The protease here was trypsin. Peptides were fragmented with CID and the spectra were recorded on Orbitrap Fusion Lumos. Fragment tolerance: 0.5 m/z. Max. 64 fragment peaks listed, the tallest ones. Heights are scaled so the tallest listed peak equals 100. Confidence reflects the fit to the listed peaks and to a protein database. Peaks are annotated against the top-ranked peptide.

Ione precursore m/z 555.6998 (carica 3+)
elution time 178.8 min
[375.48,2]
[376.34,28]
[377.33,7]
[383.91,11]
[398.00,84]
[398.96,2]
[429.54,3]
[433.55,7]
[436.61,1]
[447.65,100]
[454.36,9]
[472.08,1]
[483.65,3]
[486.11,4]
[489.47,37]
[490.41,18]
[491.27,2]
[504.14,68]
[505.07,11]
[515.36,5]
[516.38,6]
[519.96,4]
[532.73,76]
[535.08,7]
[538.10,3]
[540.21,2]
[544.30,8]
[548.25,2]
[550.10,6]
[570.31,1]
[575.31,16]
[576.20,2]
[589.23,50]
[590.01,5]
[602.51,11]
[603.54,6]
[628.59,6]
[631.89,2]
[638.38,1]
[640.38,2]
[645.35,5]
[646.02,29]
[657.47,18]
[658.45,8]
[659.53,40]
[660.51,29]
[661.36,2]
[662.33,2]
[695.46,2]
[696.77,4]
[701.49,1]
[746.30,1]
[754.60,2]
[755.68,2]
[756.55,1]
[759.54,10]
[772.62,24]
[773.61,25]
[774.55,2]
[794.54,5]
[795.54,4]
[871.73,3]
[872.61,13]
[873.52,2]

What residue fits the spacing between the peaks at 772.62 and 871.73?
The difference is 99.11, which corresponds to valine (V), residue mass 99.07.

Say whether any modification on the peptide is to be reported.
Yes, report a TMT 6/10/11-plex tag on the N-terminus and a TMT 6/10/11-plex tag on K11.

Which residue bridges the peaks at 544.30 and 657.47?
Between the peaks lies a gap of 113.17, matching leucine or isoleucine (L/I), for which the residue mass is 113.08.

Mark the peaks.
376.34  y1
377.33  y1 iso1
398.00  b5++
447.65  b6++
489.47  y2
504.14  b7++
516.38  a3
532.73  b8++
544.30  b3
589.23  b9++
602.51  y3
657.47  b4
658.45  b4 iso1
659.53  y4
772.62  y5
794.54  b5
871.73  y6

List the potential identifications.
(+229.16)-QSVLHVLGILK(+229.16)
Conf.: 0.99

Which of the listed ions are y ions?
y1, y2, y3, y4, y5 and y6.